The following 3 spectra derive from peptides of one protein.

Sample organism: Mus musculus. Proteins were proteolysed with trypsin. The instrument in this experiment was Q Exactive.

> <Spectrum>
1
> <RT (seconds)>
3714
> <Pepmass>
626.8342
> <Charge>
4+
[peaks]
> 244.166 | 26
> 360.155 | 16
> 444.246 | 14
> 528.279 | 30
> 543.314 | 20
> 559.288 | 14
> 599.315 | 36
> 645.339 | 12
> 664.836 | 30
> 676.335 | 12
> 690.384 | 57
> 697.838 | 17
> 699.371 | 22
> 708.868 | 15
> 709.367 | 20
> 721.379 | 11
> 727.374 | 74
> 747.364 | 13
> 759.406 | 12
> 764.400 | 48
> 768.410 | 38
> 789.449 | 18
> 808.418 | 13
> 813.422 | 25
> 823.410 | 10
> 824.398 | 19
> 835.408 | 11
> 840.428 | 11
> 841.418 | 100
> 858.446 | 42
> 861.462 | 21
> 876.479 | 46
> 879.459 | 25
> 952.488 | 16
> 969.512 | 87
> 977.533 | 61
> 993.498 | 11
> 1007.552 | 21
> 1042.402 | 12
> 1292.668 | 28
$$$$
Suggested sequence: ERIEAQNKPFDAKTSVFVAEPK
Match confidence: confident
Peak assignments: 244.166 y2 | 360.155 internal-PFD | 444.246 y4 | 528.279 b4 | 543.314 y5 | 559.288 internal-PFDAK | 599.315 b5 | 664.836 b11++ | 690.384 y6 | 709.367 b6-H2O | 727.374 b6 | 759.406 y14-H2O++ | 764.400 b13++ | 768.410 y14++ | 789.449 y7 | 813.422 a7 | 823.410 b7-H2O | 824.398 b7-NH3 | 841.418 b7 | 858.446 b15++ | 876.479 y8 | 952.488 b8-NH3 | 969.512 b8 | 977.533 y9

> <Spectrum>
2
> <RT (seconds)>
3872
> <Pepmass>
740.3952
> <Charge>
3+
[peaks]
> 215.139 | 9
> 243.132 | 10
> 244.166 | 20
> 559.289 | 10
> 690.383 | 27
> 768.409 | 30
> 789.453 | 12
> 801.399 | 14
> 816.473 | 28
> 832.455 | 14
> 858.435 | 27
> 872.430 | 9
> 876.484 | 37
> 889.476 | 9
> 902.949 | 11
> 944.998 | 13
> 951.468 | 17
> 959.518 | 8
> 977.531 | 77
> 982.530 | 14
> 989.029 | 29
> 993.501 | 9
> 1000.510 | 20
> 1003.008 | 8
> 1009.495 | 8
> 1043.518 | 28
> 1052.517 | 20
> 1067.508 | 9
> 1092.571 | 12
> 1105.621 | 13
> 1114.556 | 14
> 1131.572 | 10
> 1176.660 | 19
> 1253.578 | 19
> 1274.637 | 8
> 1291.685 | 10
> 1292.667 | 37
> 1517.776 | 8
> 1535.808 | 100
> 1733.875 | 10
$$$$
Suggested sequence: IEAQNKPFDAKTSVFVAEPK
Match confidence: confident
Peak assignments: 215.139 a2 | 243.132 b2 | 244.166 y2 | 559.289 internal-PFDAK | 690.383 y6 | 768.409 y14++ | 789.453 y7 | 832.455 y15++ | 876.484 y8 | 889.476 y16++ | 944.998 y17-NH3++ | 959.518 y9-H2O | 977.531 y9 | 989.029 y18++ | 1043.518 b9 | 1105.621 y10 | 1114.556 b10 | 1176.660 y11 | 1291.685 y12 | 1535.808 y14

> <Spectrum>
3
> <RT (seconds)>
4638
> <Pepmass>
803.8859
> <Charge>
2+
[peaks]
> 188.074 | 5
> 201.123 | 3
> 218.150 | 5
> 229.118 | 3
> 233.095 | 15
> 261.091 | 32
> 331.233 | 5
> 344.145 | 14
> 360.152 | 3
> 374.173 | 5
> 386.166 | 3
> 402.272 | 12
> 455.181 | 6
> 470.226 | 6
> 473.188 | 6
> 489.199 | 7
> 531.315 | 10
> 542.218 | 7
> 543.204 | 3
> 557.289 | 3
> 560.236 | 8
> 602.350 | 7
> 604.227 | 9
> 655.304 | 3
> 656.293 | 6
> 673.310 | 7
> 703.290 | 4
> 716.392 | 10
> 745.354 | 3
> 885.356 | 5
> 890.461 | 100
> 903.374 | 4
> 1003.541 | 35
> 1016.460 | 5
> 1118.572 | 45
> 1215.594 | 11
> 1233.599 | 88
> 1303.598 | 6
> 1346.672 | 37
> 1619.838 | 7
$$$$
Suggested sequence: MEIDDLSSNAEAIAK
Match confidence: confident
Peak assignments: 201.123 y2-NH3 | 218.150 y2 | 229.118 internal-ID | 233.095 a2 | 261.091 b2 | 331.233 y3 | 344.145 internal-IDD | 360.152 internal-SSNA | 374.173 b3 | 386.166 internal-NAEA | 402.272 y4 | 473.188 internal-EIDD | 489.199 b4 | 531.315 y5 | 602.350 y6 | 604.227 b5 | 716.392 y7 | 890.461 y9 | 1003.541 y10 | 1118.572 y11 | 1215.594 y12-H2O | 1233.599 y12 | 1346.672 y13

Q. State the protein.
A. Myosin-8 (Myh8, P13542).